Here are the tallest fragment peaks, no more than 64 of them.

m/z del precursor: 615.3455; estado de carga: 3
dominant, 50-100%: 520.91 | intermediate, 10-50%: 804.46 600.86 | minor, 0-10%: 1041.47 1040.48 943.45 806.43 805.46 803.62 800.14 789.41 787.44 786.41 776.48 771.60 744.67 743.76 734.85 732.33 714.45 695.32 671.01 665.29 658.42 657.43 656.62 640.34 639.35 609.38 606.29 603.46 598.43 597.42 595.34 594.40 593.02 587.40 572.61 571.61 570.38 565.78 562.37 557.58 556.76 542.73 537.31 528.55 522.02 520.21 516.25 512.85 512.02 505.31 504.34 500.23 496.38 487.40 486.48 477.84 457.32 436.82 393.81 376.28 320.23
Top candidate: (+229.16)-LNISFPAT(-18.01)GC(+125.05)QK(+229.16)
Confidence: 85%
Other possibilities: something unlisted (prob. 15%)
Modified residues: a TMT 6/10/11-plex tag on the N-terminus, dehydration on T8, N-ethylmaleimide on C10 and a TMT 6/10/11-plex tag on K12; Calculated monoisotopic mass: 1843.0068 Da; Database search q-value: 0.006; Order not shown by the fragments: L1-I3
Fragment assignments:
376.28: y1+ +K(+229.16)
504.34: y2+ +Q
732.33: y3+ +C(+125.05)
789.41: y4+ +G
436.82: y5++ +T(-18.01)
943.45: y6+ +A
1040.48: y7+ +P
520.91: y7++
594.40: y8++ +F
570.38: b3+ +(+229.16)-LNI
657.43: b4+ +S
804.46: b5+ +F
556.76: b9++
671.01: b10++ +C(+125.05)
734.85: b11++ +Q
512.02: y7-H2O++
639.35: b4-H2O+
786.41: b5-H2O+
477.84: b7-H2O++
505.31: y2+ iso1
640.34: b4-H2O+ iso1
658.42: b4+ iso1
787.44: b5-H2O+ iso1
805.46: b5+ iso1
1041.47: y7+ iso1

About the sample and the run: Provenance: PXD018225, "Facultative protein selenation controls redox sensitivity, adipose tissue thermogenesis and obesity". Source organism: Mus musculus. The proteins underwent trypsin digestion. The peptide ions were fragmented by CID; the mass spectrometer was LTQ Orbitrap Velos. Fragment masses are of low resolution, good to about 0.5 m/z.